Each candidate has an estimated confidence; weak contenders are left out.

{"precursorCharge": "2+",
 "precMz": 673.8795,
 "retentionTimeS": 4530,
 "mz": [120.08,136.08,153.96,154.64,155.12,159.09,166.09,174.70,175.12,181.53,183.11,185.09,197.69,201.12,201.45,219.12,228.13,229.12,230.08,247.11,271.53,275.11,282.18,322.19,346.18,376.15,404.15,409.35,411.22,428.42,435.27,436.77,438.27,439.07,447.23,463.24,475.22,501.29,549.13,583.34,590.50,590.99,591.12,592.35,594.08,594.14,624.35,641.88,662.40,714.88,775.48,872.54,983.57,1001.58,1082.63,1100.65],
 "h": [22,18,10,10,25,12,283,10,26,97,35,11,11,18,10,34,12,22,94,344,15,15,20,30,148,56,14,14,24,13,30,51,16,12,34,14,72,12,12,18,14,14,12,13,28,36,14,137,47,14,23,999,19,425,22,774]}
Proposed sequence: VM(ox)VQ(deam)PINLIFR
Est. probability: 99%
Other possibilities: none
Modified residues: oxidation on M2 and deamidation on Q4
Matched intensity: 80%
Protein: Small nuclear ribonucleoprotein E (SNRPE, P62304)
Position in protein: 13-23
Observed mass: 1345.744 Da
Order not fixed by the main ion series: N7-L8
Ions assigned:
175.12  y1
322.19  y2
435.27  y3
662.40  y5
775.48  y6
872.54  y7
436.77  y7^2
1001.58  y8
501.29  y8^2
1100.65  y9
624.35  y10^2
247.11  b2
346.18  b3
475.22  b4
592.35  y10-CH4SO^2
183.11  b2-CH4SO
282.18  b3-CH4SO
411.22  b4-CH4SO
219.12  a2
447.23  a4
641.88  prec-CH4SO^2
201.12  int. VQ(deam)-CO
228.13  int. IN
229.12  int. VQ(deam)
376.15  int. M(ox)VQ(deam)
438.27  int. PINL
120.08  immonium F

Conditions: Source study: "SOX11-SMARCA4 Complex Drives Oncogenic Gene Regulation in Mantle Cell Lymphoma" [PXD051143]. Organism: Homo sapiens. Proteolysis was carried out with trypsin. Spectra were recorded on Orbitrap Fusion Lumos using HCD fragmentation.